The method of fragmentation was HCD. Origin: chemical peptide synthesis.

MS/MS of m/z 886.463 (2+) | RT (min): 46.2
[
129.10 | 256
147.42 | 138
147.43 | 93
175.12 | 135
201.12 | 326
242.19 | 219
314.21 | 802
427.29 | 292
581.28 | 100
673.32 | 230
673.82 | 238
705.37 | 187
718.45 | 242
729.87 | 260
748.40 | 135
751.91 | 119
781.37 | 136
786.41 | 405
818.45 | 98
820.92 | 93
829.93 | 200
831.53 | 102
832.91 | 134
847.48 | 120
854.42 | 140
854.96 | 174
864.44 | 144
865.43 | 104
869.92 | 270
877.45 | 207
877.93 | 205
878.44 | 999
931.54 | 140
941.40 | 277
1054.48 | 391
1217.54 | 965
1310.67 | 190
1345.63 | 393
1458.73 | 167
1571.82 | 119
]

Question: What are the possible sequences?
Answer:
- TVLLKYLC[Carbamidomethyl]AEYGWR	firm, 99%

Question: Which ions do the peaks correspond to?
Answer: 175.12 is y1; 581.28 is y4; 781.37 is y6; 941.40 is y7; 1054.48 is y8; 1217.54 is y9; 1345.63 is y10; 673.32 is y10 2+; 1458.73 is y11; 729.87 is y11 2+; 1571.82 is y12; 786.41 is y12 2+; 201.12 is b2; 314.21 is b3; 427.29 is b4; 718.45 is b6; 831.53 is b7; 877.45 is precursor-H2O 2+; 242.19 is int(LK); 673.82 is y10 2+ 13C

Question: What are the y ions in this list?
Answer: y1, y4, y6, y7, y8, y9, y10, y11 and y12.

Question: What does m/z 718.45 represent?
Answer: The ion b6 accounts for m/z 718.45: the first 6 residues (TVLLKY), charge 1+.

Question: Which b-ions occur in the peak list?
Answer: b2, b3, b4, b6 and b7.